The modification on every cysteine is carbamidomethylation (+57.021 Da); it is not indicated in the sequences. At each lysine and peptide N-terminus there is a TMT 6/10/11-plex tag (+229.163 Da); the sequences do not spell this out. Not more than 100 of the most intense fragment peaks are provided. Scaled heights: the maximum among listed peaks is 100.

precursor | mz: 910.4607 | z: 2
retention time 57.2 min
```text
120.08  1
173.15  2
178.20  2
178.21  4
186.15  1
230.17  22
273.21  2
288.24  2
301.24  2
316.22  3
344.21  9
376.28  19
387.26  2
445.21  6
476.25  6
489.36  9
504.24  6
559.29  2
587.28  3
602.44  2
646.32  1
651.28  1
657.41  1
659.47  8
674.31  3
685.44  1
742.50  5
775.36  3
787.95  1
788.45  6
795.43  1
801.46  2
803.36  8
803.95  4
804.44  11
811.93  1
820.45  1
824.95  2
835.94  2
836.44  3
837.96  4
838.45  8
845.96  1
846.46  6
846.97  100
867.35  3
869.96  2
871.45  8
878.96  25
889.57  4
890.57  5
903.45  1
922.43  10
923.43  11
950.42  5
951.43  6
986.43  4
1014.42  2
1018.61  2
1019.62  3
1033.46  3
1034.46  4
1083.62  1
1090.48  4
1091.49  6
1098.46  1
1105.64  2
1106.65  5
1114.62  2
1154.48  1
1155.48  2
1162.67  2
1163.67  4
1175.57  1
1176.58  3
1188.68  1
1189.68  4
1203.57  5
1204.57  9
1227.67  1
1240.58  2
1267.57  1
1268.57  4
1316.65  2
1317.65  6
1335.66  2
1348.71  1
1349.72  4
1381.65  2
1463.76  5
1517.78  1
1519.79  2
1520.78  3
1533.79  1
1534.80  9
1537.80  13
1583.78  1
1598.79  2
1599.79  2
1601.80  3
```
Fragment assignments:
376.28: y1
489.36: y2
602.44: y3
659.47: y4
344.21: b1
504.24: b2
651.28: b3
867.35: b5
1014.42: b6
742.50: y5-CH4SO
889.57: y6-CH4SO
1018.61: y7-CH4SO
1105.64: y8-CH4SO
587.28: b3-CH4SO
674.31: b4-CH4SO
803.36: b5-CH4SO
950.42: b6-CH4SO
1154.48: b8-CH4SO
1267.57: b9-CH4SO
316.22: a1
476.25: a2
986.43: a6
120.08: Imm-F
230.17: intact tag
951.43: b6-CH4SO iso1
Proposed peptide: NCM[Oxidation]SEFM[Oxidation]GLIK (90%)
PTMs: oxidation on M3 and oxidation on M7; Molecular formula: C72[13C]8H132N16[15N]2O23S3; Theoretical neutral mass: 1818.9084 Da; Share of listed intensity explained: 27%; Cleavages seen: 9 of 10; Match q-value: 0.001; Precursor neutral mass: 1818.907 Da

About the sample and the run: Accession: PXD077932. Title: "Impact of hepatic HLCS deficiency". Derived from Mus musculus. Sample conditions: run type: fraction series; material: liver; genotype: Hlcs floxed; time: 24 h fasted; tmt mix: eGFP-injected control and iCre-injected Hlcs liver knockout; fraction: 4. Peptides were generated by digestion with trypsin. Instrument: Orbitrap Fusion Lumos; fragmentation: HCD.